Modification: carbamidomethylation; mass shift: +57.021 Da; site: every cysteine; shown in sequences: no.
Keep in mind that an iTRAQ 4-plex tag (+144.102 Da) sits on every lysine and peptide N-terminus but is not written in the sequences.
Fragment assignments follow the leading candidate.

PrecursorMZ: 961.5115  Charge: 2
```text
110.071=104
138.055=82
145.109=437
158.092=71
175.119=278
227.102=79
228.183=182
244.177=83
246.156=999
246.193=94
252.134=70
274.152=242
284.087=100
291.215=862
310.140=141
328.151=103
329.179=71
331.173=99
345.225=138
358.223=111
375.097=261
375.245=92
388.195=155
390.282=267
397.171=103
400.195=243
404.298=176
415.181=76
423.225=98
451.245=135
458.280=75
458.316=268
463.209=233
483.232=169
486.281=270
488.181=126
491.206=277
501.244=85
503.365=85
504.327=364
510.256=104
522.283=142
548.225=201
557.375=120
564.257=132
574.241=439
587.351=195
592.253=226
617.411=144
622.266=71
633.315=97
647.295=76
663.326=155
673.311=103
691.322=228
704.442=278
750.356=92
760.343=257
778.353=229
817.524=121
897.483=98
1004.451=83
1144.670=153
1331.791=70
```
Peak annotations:
m/z 291.22: y(1) +K
m/z 390.28: y(2) +V
m/z 504.33: y(3) +N
m/z 617.41: y(4) +L
m/z 704.44: y(5) +S
m/z 817.52: y(6) +I
m/z 1144.67: y(9) +PET
m/z 274.15: b(1) +E
m/z 331.17: b(2) +G
m/z 491.21: b(3) +C
m/z 592.25: b(4) +T
m/z 691.32: b(5) +V
m/z 778.35: b(6) +S
m/z 1004.45: b(8) +PE
m/z 574.24: b(4)-H2O
m/z 673.31: b(5)-H2O
m/z 760.34: b(6)-H2O
m/z 246.16: a(1)
m/z 463.21: a(3)
m/z 564.26: a(4)
m/z 663.33: a(5)
m/z 750.36: a(6)
m/z 227.10: int. PE
m/z 310.14: int. PET-H2O
m/z 328.15: int. PET
m/z 415.18: int. SPET
m/z 145.11: whole tag
Sequence: EGCTVSPETISLNVK [very strong]
PTMs: only the fixed ones; Molecular formula: C76[13C]6H140N20[15N]2O28S; Theoretical neutral mass: 1921.0070 Da; Precursor error: +0.7 ppm; Matched intensity: 58%; Bonds covered: 13 of 14; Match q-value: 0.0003; Order not fixed by the main ion series: P7-E8

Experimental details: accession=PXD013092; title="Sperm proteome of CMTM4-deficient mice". Organism(s): Mus musculus. Sample details: material: sperm; itraq mix: Cmtm4 knockout and wild type. Digested with trypsin. These spectra were measured on Q Exactive.